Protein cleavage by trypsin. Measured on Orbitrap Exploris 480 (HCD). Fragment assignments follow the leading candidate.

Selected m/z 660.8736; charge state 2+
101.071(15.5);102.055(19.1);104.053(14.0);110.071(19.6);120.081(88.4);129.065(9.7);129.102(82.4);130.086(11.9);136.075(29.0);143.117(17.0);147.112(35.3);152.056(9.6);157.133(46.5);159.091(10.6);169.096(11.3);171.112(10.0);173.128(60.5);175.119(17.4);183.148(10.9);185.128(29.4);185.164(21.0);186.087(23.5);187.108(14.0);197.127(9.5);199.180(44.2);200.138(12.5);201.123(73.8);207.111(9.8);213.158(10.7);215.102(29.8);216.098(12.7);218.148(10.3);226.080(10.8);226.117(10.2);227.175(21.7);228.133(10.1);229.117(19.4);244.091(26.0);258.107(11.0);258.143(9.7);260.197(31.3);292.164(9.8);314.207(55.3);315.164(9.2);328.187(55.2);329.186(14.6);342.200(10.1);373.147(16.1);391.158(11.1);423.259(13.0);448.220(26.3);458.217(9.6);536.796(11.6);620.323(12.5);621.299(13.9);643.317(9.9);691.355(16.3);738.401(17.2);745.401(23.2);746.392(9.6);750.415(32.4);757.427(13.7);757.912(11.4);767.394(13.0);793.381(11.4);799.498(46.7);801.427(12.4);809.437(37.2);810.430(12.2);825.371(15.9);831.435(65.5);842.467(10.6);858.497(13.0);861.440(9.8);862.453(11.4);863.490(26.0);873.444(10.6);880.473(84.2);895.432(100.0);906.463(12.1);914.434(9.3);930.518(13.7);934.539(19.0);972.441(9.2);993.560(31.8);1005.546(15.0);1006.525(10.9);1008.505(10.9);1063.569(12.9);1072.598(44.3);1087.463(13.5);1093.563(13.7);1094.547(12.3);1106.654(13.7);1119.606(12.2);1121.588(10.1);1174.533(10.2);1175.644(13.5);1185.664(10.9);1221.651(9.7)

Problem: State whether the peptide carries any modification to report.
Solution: The answer is no.

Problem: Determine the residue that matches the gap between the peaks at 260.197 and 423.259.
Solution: Delta = 163.062; match: tyrosine (Y) (residue mass 163.063).

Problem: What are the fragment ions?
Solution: 260.197 [y2] | 423.259 [y3] | 738.401 [y6] | 809.437 [y7] | 880.473 [y8] | 993.560 [y9] | 1106.654 [y10] | 215.102 [b2] | 328.187 [b3] | 767.394 [b8-H2O] | 187.108 [a2] | 136.075 [imm. Y]

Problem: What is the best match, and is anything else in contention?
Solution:
* VDLLAASDLYKL | very high, 99%

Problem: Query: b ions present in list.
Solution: b2 and b3.

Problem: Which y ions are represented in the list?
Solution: y2, y3, y6, y7, y8, y9 and y10.

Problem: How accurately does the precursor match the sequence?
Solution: Calculated m/z 660.8741 implies an error of -0.8 ppm.